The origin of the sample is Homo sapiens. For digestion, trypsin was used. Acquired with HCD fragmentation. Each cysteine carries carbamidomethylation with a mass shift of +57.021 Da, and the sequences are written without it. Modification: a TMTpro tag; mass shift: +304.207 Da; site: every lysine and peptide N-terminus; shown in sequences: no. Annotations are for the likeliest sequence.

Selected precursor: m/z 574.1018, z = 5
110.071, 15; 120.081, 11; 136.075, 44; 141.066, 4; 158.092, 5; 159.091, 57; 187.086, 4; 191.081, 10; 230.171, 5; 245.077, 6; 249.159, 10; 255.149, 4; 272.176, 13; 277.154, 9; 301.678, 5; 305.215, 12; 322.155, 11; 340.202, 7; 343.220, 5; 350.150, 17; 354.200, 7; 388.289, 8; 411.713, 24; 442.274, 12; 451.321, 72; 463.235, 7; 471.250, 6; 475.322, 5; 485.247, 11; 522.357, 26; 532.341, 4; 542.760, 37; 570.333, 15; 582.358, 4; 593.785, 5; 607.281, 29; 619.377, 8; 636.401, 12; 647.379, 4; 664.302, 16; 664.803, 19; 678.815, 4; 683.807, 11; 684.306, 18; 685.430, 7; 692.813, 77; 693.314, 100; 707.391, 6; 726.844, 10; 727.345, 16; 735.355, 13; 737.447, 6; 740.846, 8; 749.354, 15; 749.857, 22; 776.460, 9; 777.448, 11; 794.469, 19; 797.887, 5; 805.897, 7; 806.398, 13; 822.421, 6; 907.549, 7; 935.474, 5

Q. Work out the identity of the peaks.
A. 451.32 is y1; 522.36 is y2; 636.40 is y3; 737.45 is y4; 794.47 is y5; 907.55 is y6; 442.27 is b1; 570.33 is b2; 707.39 is b3; 354.20 is b3²⁺; 822.42 is b4; 411.71 is b4²⁺; 485.25 is b5²⁺; 542.76 is b6²⁺; 607.28 is b7²⁺; 664.30 is b8²⁺; 692.81 is b9²⁺; 749.35 is b10²⁺; 805.90 is b11²⁺; 619.38 is y3-NH3; 776.46 is y5-H2O; 777.45 is y5-NH3; 277.15 is b2-NH3²⁺; 683.81 is b9-H2O²⁺; 684.31 is b9-NH3²⁺; 740.85 is b10-NH3²⁺; 245.08 is int(DE); 322.16 is int(YW-CO); 350.15 is int(YW); 463.24 is int(IYW); 110.07 is immonium H; 120.08 is immonium F; 136.08 is immonium Y; 159.09 is immonium W; 305.22 is cleaved tag; 664.80 is b8²⁺ M+1; 693.31 is b9²⁺ M+1; 749.86 is b10²⁺ M+1; 806.40 is b11²⁺ M+1

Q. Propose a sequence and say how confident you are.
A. HQHDFDENGIIYWIGTNAK
Estimated probability: 0.99
Next best: none close

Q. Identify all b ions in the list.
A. b1, b2, b3, b4, b5, b6, b7, b8, b9, b10 and b11.

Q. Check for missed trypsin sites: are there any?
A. No missed cleavages.

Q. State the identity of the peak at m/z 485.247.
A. Peak at m/z 485.247, assigned b5²⁺: the first 5 residues (HQHDF), charge 2+.